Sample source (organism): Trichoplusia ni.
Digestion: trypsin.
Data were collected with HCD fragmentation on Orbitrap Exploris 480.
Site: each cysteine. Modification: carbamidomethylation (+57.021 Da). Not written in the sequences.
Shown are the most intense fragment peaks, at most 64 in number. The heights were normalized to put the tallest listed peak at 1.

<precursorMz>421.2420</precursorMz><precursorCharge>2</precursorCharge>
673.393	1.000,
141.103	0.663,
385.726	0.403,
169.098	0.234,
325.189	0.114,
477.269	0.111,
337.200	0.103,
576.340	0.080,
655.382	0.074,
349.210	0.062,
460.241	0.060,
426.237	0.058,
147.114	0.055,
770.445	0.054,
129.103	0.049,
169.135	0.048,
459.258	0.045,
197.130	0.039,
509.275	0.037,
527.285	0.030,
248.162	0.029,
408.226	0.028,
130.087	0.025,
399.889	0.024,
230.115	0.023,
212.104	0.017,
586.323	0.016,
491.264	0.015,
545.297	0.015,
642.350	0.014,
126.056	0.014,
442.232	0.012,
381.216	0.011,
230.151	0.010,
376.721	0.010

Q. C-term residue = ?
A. K, lysine.

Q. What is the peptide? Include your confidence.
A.
#1 APPVQTTK, 0.99

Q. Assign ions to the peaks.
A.
* 673.393 = y6
* 141.103 = a2
* 385.726 = y7++
* 169.098 = b2
* 325.189 = internal PVQ
* 477.269 = y4
* 337.200 = y6++
* 576.340 = y5
* 655.382 = y6-H2O
* 349.210 = y3
* 460.241 = y4-NH3
* 426.237 = internal PVQT
* 147.114 = y1
* 770.445 = y7
* 129.103 = y1-H2O
* 169.135 = internal PV-CO
* 459.258 = y4-H2O
* 197.130 = internal PV
* 527.285 = internal PVQTT
* 248.162 = y2
* 130.087 = y1-NH3
* 230.115 = internal QT
* 212.104 = internal QT-H2O
* 230.151 = y2-H2O
* 376.721 = y7-H2O++

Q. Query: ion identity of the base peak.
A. The peak at m/z 673.393 is y6: the last 6 residues (PVQTTK), charge 1+.

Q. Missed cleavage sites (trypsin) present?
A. No.

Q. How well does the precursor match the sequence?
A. Using the theoretical m/z of 421.2425, one obtains an error of -1.3 ppm.

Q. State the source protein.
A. Ankyrin repeat domain-containing protein 17 isoform X1 (LOC113496677, A0A7E5VUF2), residues 1730 to 1737.